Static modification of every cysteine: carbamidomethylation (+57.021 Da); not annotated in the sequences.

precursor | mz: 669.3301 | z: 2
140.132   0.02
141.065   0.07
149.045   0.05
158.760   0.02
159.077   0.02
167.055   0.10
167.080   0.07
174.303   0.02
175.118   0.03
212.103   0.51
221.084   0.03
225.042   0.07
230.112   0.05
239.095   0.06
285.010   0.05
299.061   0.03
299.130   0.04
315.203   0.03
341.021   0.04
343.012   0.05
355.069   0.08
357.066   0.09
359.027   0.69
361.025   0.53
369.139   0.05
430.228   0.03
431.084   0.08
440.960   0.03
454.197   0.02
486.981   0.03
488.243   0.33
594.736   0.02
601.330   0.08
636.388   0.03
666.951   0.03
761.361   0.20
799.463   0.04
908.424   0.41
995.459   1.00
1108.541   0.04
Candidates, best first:
#1 GTALSFCIPSER: 99%
Modified residues: only the fixed ones
Calculated mass: 1336.6445 Da
Error: +0.8 ppm
Backbone bonds with an ion: 8 of 11
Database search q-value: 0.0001
Protein's organism: Caenorhabditis elegans
Order not fixed by the main ion series: G1-T2, P9-E11
Assignments: 995.459 = y8, 212.103 = b3-H2O, 908.424 = y7, 488.243 = y4, 761.361 = y6, 601.330 = y5, 141.065 = b2-H2O, 230.112 = b3, 1108.541 = y9, 175.118 = y1, 430.228 = b5, 159.077 = b2

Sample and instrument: The sample derives from Caenorhabditis elegans. Conditions of this sample: material: whole worm lysate, RNA bait pulldown; time: gravid adult; medium: NGM plates with E. coli HB101. Protease: trypsin. The peptides were measured on Q Exactive. Multiply charged fragments may be listed at their singly charged m/z, since the data were charge-deconvoluted.